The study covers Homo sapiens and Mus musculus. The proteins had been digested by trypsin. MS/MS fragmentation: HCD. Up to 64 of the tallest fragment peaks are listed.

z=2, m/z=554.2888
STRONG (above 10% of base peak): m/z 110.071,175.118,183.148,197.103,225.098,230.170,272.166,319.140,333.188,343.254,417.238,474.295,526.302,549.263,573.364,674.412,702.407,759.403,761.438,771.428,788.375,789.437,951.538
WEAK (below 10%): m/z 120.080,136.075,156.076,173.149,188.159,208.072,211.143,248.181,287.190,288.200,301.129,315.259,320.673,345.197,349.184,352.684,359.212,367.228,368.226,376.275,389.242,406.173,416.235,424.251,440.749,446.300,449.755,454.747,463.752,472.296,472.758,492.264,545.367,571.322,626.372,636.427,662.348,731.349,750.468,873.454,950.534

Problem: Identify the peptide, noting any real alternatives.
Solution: [+229.1629]-LMVESHY
Est. probability: 98%

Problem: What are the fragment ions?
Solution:
ion	m/z
imm. H	110.07
imm. Y	136.08
int SH-CO	197.10
int SH	225.10
whole tag	230.17
y(2)-H2O	301.13
a(1)	315.26
y(2)	319.14
b(1)	343.25
y(3)	406.17
a(2)	446.30
b(6)-H2O 2+	454.75
b(6) 2+	463.75
b(2)	474.30
a(3)	545.37
b(3)	573.36
a(4)	674.41
b(4)	702.41
a(5)	761.44
b(5)-H2O	771.43
b(5)	789.44

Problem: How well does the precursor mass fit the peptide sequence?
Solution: The m/z should be 554.2889 in theory, so the error is -0.2 ppm.